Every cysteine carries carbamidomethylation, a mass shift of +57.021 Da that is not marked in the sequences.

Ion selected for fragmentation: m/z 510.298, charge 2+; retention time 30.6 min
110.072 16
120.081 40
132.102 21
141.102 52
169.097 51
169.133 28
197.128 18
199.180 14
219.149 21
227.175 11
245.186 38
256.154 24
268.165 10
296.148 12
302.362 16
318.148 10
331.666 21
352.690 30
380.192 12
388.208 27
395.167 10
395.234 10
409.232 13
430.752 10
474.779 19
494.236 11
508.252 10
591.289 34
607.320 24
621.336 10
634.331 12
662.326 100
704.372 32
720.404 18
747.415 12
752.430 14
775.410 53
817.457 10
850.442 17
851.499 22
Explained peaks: 662.326 b6, 775.410 b7, 141.102 a2, 169.097 b2, 245.186 y2, 591.289 internal-PVQEH, 704.372 internal-PVQEHL, 169.133 internal-PV-28, 388.208 b7^2, 851.499 y7, 331.666 b6^2, 132.102 y1, 474.779 y8^2, 197.128 internal-PV, 110.072 imm(H), 752.430 y6, 380.192 internal-EHL, 634.331 a6, 747.415 a7, 494.236 internal-VQEH, 227.175 y2-18, 395.167 internal-QEH, 268.165 b3, 508.252 internal-QEHL
Assignment: APVQEHLLL [secure, 99%]
Molecular formula: C47H78N12O13; Theoretical neutral mass: 1018.5811 Da; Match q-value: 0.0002; From protein: Septum site-determining protein MinD (minD, A0A2S6EY78); Location: 171-179; Organism: Legionella pneumophila; Measured neutral mass: 1018.581 Da; Order not fixed by the main ion series: Q4-H6

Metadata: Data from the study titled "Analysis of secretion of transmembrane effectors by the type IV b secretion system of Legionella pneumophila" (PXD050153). The sample under study is from Legionella pneumophila. Proteolytic enzyme: trypsin. Fragmentation: HCD; instrument: Q Exactive.